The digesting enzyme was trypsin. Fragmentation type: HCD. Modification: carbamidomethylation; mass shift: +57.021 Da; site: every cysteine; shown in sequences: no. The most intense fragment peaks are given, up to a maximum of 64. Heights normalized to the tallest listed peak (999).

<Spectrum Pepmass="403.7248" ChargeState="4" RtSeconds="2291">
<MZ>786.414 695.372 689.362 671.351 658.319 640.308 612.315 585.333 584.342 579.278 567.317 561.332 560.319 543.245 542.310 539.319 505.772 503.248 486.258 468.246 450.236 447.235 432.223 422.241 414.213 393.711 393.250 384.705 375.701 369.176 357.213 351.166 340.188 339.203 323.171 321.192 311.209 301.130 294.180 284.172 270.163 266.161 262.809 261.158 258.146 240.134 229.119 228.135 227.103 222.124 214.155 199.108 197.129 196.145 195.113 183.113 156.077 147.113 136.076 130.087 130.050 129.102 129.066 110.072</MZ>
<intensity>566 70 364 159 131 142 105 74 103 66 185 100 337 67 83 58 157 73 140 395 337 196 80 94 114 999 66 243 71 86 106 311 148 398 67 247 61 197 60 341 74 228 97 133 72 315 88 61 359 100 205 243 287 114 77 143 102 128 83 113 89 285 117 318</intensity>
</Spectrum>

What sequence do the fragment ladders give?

Precursor neutral mass is 1610.870 Da (m/z 403.7248, charge state 4+).

Take water plus a proton (19.018) as the start and read the y series from the C-terminus:
y1 147.113: +128.095 = K
y2 284.172: +137.059 = H
y3 447.235: +163.063 = Y
y4 560.319: +113.084 = L/I
y5 689.362: +129.043 = E
y6 786.414: +97.052 = P
Last y -> MH+ (whole peptide): 825.46 = unidentified residues

For the b series, read from the N-terminus and start from a proton (1.007):
b2 258.146: +257.139 = a mass that would fit E + K, or R + T
b3 357.213: +99.067 = V
b4 486.258: +129.045 = E

Joining the ladders at b 486.258 and y 786.414: 340.21 = unidentified residues

The steps fix [257.139 Da]VE[340.21 Da]PELYHK, where a mass stands for residues that they leave open. Any L could be I.

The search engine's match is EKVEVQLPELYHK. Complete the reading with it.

257.139 = EK (calculated 257.138)
340.21 = VQL (calculated 340.211)
Peptide mass: 1610.867 Da (calculated).

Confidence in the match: high
Interpreted peaks:
110.072,imm H
129.102,y1-H2O
130.087,y1-NH3
136.076,imm Y
147.113,y1
199.108,internal PE-CO
227.103,internal PE
228.135,internal VQ
229.119,internal VE
240.134,b2-H2O
258.146,b2
262.809,y6+++
266.161,y2-H2O
284.172,y2
301.130,internal YH
339.203,b3-H2O
340.188,b3-NH3
357.213,b3
384.705,y6-H2O++
393.711,y6++
414.213,internal LYH
447.235,y3
468.246,b4-H2O
486.258,b4
503.248,internal PELY
505.772,y8-NH3++
542.310,y4-H2O
560.319,y4
567.317,b5-H2O
640.308,internal PELYH
671.351,y5-H2O
689.362,y5
695.372,b6-H2O
786.414,y6